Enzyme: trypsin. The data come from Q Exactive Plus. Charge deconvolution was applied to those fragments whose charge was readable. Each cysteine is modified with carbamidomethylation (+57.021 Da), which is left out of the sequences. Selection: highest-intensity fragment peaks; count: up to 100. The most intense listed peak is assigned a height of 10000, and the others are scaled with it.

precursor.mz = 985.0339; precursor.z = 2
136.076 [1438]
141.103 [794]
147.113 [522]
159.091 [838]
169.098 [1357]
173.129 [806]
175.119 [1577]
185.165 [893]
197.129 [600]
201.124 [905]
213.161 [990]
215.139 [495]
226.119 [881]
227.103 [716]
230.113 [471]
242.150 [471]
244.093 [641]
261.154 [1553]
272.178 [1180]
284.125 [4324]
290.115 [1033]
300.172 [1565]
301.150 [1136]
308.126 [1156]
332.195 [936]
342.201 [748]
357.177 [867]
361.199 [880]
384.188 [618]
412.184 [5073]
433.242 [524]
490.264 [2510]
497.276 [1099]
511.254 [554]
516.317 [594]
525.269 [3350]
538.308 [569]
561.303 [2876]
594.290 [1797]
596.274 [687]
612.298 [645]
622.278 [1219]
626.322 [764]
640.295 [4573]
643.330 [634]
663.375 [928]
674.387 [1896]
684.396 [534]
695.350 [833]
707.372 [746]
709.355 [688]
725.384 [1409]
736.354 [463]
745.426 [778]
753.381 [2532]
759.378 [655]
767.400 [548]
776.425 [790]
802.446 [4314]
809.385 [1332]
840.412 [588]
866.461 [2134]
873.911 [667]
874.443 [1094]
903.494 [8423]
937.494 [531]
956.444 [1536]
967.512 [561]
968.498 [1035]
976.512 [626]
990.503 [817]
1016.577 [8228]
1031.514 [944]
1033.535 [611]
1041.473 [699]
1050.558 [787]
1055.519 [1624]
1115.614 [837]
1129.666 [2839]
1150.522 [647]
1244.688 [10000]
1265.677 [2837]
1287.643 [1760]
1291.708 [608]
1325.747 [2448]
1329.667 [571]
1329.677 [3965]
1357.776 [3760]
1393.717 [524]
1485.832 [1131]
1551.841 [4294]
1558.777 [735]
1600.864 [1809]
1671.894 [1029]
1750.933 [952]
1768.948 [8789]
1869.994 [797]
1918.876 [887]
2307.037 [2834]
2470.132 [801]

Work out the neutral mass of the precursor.
Computed: 1968.053 Da. Method: (m/z − 1.00728) × 2.

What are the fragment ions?
1244.688 (y13), 1768.948 (y18), 903.494 (y10), 1016.577 (y11), 412.184 (PADQ internal), 640.295 (PADQID internal), 284.125 (PAD internal), 802.446 (y9), 1357.776 (y14), 525.269 (PADQI internal), 561.303 (y6), 1129.666 (y12), 490.264 (y5), 674.387 (y7), 1600.864 (y16), 594.290 (b6-H2O), 261.154 (y2), 725.384 (b7), 169.098 (PA internal), 301.150 (AGTA internal), 1485.832 (y15), 1671.894 (y17), 1750.933 (y18-H2O), 332.195 (y3), 201.124 (b2), 357.177 (DQI internal), 173.129 (a2), 1869.994 (y19), 141.103 (PA-CO internal), 745.426 (y8), 342.201 (IDI internal), 707.372 (b7-H2O), 612.298 (b6), 244.093 (DQ internal), 197.129 (IT-H2O internal), 840.412 (b8), 433.242 (y4), 147.113 (y1), 215.139 (IT internal), 230.113 (TGA internal), 242.150 (QI internal)

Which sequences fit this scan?
VTPADQIDIITGALAGTANK (firm, 99%)